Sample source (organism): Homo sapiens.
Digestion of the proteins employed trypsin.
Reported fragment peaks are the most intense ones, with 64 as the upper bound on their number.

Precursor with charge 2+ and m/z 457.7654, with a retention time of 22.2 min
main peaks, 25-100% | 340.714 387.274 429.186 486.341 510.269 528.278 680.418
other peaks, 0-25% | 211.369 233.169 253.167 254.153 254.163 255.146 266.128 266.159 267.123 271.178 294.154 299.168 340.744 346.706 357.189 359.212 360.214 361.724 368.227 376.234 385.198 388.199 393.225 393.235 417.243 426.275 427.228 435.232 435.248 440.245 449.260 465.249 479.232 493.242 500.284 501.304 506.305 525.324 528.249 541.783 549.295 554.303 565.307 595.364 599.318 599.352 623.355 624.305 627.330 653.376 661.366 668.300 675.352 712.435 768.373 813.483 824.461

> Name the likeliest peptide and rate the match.
* YAH(cam)VVLR (very likely)

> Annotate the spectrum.
271.178: y2-NH3 | 340.714: y5(2+) | 376.234: y6(2+) | 387.274: y3 | 393.225: internal H(cam)VV | 429.186: b3 | 486.341: y4 | 528.249: b4 | 627.330: b5 | 680.418: y5

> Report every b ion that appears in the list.
b3, b4 and b5.

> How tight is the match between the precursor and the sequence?
The calculated value is m/z 457.7640, and the resulting error is +3.1 ppm.